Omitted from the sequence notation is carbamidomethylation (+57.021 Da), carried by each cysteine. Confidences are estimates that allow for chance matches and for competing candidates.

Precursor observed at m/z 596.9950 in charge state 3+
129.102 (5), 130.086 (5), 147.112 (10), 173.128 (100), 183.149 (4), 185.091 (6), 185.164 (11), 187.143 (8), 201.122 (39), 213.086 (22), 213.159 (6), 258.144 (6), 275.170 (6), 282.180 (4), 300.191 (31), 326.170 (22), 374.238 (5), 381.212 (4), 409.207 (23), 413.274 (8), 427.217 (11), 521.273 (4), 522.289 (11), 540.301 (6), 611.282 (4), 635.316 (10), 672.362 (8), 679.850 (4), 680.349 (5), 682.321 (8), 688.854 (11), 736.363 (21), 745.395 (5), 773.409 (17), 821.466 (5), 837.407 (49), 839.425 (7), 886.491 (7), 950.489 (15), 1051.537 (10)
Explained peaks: 147.112: y1, 275.170: y2, 374.238: y3, 521.273: y4, 635.316: y5, 736.363: y6, 837.407: y7, 950.489: y8, 1051.537: y9, 688.854: y12 2+, 745.395: y13 2+, 201.122: b2, 300.191: b3, 413.274: b4, 129.102: y1-H2O, 130.086: y1-NH3, 258.144: y2-NH3, 672.362: y6-CH4SO, 773.409: y7-CH4SO, 886.491: y8-CH4SO, 679.850: y12-H2O 2+, 282.180: b3-H2O, 821.466: b8-H2O, 173.128: a2, 185.091: int PD-CO, 185.164: int IV-CO, 213.086: int PD, 213.159: int IV, 326.170: int LPD, 427.217: int PDLT, 540.301: int PDLTI, 680.349: y12-H2O 2+ M+1
Top hit: SIVLPDLTITTNM(ox)VQK
How sure: 99%
Competing matches: none in contention
Chemical formula: C78H137N19O26S
Theoretical neutral mass: 1787.9703 Da
Error: -4.0 ppm
Cleavages seen: 12 of 15
Source protein: Methanogen extracellular protein (TIGR04279 family) (MMP0369, Q6M0A2)
Protein positions: 352-367
Neutral mass: 1787.963 Da
Order not shown by the fragments: S1-I2, P5-L7

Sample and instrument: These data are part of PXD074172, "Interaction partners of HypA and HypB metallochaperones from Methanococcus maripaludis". Species of origin: Methanococcus maripaludis. The study identifies proteins that interact with the nickel metallochaperones HypA and HypB in the methanogen Methanococcus maripaludis. Strep-tagged HypA or HypB was overexpressed in M. maripaludis and affinity purified, and co-purifying proteins were identified by LC-MS/MS. Sample details: material: Strep-Tactin affinity-purified protein complexes. Cleaved with trypsin. Spectra were acquired on Orbitrap Fusion Lumos.